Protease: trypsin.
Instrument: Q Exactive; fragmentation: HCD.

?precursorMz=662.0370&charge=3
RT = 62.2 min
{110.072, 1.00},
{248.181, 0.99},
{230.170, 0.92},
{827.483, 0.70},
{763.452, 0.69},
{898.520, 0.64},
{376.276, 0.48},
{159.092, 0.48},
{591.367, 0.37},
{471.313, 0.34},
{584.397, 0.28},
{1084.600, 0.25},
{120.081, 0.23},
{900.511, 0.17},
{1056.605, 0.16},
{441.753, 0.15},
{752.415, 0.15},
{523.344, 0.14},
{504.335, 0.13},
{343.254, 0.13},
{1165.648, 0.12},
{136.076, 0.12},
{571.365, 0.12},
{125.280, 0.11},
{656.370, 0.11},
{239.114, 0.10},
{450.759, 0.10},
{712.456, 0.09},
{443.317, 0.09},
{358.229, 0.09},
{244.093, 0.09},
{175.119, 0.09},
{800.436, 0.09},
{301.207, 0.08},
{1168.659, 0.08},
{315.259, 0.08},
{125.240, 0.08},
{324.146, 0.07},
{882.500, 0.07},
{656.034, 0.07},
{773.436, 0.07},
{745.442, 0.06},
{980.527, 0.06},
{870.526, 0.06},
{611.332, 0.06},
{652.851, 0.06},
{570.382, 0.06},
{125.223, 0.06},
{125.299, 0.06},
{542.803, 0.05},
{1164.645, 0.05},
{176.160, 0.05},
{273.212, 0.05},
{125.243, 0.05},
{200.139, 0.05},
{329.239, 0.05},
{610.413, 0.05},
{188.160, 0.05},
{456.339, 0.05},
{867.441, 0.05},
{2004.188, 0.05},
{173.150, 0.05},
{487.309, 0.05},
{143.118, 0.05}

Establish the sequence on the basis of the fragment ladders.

Converting the precursor at m/z 662.0370 (3+) to neutral mass gives 1983.089 Da.

The y series goes from the C-terminus, and its starting value is water plus a proton (19.018):
y1 376.276: +357.258 = K(+229.16)
y2 504.335: +128.059 = Q
y3 591.367: +87.032 = S
y5 763.452: +172.085 = a mass that would fit A + T
y6 900.511: +137.059 = H
Between the last y ion and the whole peptide (MH+): 1083.59 = a stretch that the mass alone does not identify

b series, reading in from the N-terminus, initial value a proton (1.007):
b1 301.207: +300.200 = A with the terminal +229.16
b2 358.229: +57.022 = G
b3 471.313: +113.084 = L/I
b4 584.397: +113.084 = L/I
b5 712.456: +128.059 = Q
b6 827.483: +115.027 = D
b7 898.520: +71.037 = A
b8 1084.600: +186.080 = W

Reading, N- to C-terminus: (tmt)-AGLLQDAWH<172.085>SQK(tmt) (unresolved stretches are given as masses). Each L may be isoleucine.

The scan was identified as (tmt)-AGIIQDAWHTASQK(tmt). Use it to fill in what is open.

Gap 172.085 -> TA (172.085)
The whole peptide comes to 1983.094 Da, against 1983.089 measured.

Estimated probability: 99%
Peak assignments:
imm H: 110.072
whole tag: 230.170
b6+: 827.483
y5+: 763.452
b7+: 898.520
y1+: 376.276
imm W: 159.092
y3+: 591.367
b3+: 471.313
b4+: 584.397
b8+: 1084.600
y6+: 900.511
a8+: 1056.605
y6-H2O++: 441.753
y2+: 504.335
precursor-NH3+++: 656.370
int. HT: 239.114
y6++: 450.759
b5+: 712.456
a3+: 443.317
b2+: 358.229
int. QD: 244.093
b1+: 301.207
int. WH: 324.146
y6-H2O+: 882.500
precursor-H2O+++: 656.034
y5-H2O+: 745.442
a7+: 870.526
b9++: 611.332
b10-H2O++: 652.851
a1+: 273.212
y2-NH3+: 487.309